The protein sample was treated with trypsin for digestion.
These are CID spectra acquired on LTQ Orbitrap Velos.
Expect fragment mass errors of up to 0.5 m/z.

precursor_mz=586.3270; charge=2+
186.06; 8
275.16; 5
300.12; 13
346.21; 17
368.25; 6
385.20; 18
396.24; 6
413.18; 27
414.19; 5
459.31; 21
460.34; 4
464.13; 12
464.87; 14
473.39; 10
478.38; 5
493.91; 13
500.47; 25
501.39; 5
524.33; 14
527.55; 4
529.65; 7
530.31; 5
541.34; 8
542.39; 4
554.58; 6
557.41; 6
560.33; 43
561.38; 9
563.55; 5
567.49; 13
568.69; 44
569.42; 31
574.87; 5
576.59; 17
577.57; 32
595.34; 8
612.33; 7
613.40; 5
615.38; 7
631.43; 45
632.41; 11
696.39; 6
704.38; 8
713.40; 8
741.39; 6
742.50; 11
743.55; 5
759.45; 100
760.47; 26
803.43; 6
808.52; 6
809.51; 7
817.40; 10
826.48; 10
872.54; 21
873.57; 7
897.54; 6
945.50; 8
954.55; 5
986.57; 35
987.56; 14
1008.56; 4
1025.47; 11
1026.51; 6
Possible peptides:
1) GQNIQATIAQK (confidence 70%)
2) GQNIQATLAQK (confidence 30%)
Interpreted peaks (best match): b2 = 186.06; y2 = 275.16; b3 = 300.12; y3 = 346.21; a4 = 385.20; b4-NH3 = 396.24; b4 = 413.18; b4 iso1 = 414.19; y4 = 459.31; y4 iso1 = 460.34; y9++ = 493.91; b5-NH3 = 524.33; b5 = 541.34; y5 = 560.33; y5 iso1 = 561.38; precursor-H2O++ = 577.57; b6-NH3 = 595.34; b6 = 612.33; y6 = 631.43; y6 iso1 = 632.41; b7-NH3 = 696.39; b7 = 713.40; y7-H2O = 741.39; y7-NH3 = 742.50; y7-NH3 iso1 = 743.55; y7 = 759.45; y7 iso1 = 760.47; b8-H2O = 808.52; b8-NH3 = 809.51; b8 = 826.48; y8 = 872.54; y8 iso1 = 873.57; b9 = 897.54; y9 = 986.57; y9 iso1 = 987.56; b10-NH3 = 1008.56; b10 = 1025.47; b10 iso1 = 1026.51